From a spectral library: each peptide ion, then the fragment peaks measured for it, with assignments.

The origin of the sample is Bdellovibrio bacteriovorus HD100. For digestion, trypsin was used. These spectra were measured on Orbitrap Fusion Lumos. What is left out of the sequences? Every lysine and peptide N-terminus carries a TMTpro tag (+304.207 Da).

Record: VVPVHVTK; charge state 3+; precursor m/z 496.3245
1172.718   2; 1170.711   2; 1166.676   2; 1155.853   2; 984.616   4 y6+;
977.510   1; 836.530   4 b5+; 826.491   3; 825.712   2; 823.466   2;
788.495   9 y4+; 770.481   1 y4-H2O+; 745.353   3; 699.472   100 b4+; 698.472   3;
671.477   23 a4+; 664.417   5; 651.436   45 y3+; 633.426   3 y3-H2O+; 600.402   9 b3+;
552.367   82 y2+; 551.363   2; 534.357   4 y2-H2O+; 518.825   2 b7++; 508.341   3;
503.351   94 b2+; 502.350   3; 492.812   6 y6++; 451.319   25 y1+; 418.769   20 b5++;
404.772   5; 404.283   39 b1+; 404.249   2; 394.751   16 y4++; 393.233   2;
388.289   2; 376.288   6 a1+; 364.197   2; 334.187   4 int PVH; 323.228   2;
305.214   6 intact tag; 300.706   4; 276.145   2; 265.130   1; 252.178   1;
237.134   9 int VH; 230.170   3; 226.828   15; 226.812   7; 209.140   11 int VH-CO;
110.071   65 immonium H
Confidence in the match: firm, 99%

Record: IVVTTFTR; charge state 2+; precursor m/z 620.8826
1257.735   7; 1199.613   4; 1114.637   7; 1112.622   4; 1110.621   9;
1085.637   89; 1084.638   68; 1082.629   66; 1081.620   57; 1079.620   100;
1067.621   9; 1011.595   9; 936.554   5; 852.986   30; 852.488   12;
849.980   55; 823.469   26 y7+; 818.530   11 b5+; 800.521   12 b5-H2O+; 786.952   6;
769.437   17; 751.452   21; 750.451   13; 733.442   8; 732.440   5;
730.410   12; 724.398   13 y6+; 717.481   15 b4+; 680.878   19; 680.374   9;
616.433   20 b3+; 611.878   8 p-H2O++; 603.379   10; 599.350   7; 598.872   16;
575.382   5; 571.350   4; 528.332   9; 524.280   7 y4+; 520.327   5;
517.365   28 b2+; 508.342   6; 500.356   4; 490.293   15; 477.033   5;
451.320   23; 423.234   7 y3+; 418.297   31 b1+; 406.207   10 y3-NH3+; 400.765   5;
391.760   9; 390.304   12 a1+; 376.251   10; 350.239   7; 323.225   45;
308.720   4; 305.213   23 intact tag; 271.175   4; 259.139   10 y2-NH3+; 233.184   6;
230.169   20; 226.829   38; 226.813   26; 221.128   5
Confidence in the match: firm, 99%